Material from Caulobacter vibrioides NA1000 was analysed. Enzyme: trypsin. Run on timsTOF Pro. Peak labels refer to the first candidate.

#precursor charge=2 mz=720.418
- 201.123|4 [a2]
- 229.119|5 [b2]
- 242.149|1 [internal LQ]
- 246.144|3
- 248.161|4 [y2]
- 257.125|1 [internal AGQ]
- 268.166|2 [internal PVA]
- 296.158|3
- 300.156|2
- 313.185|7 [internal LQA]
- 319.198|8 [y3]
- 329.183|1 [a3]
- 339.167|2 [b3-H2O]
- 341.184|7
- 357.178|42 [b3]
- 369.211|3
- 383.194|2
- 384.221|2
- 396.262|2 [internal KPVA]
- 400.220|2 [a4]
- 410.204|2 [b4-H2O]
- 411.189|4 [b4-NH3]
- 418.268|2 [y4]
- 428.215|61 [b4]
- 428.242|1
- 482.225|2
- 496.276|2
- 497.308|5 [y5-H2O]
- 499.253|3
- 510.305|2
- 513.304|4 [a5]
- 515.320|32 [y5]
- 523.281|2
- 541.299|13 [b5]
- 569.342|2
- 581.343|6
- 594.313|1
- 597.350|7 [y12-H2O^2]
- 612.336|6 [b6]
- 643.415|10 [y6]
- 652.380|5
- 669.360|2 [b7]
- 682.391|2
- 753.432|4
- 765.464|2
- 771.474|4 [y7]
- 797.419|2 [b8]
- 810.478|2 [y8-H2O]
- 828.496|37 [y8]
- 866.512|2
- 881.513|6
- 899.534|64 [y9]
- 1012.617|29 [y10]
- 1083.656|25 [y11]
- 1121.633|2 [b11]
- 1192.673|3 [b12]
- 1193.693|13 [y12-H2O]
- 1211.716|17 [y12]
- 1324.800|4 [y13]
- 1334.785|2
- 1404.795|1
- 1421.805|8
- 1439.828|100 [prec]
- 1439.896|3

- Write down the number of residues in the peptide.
  14 amino acid residues.

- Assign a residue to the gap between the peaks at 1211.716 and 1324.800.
  The difference is 113.084, which corresponds to leucine or isoleucine (L/I), residue mass 113.084.

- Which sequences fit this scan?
  - DLQAIAGQKPVATK, 99%

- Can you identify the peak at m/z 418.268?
  That's y4 at m/z 418.268, in other words the last 4 residues (VATK), charge 1+.

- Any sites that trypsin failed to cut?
  None.

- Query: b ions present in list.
  b2, b3, b4, b5, b6, b7, b8, b11 and b12.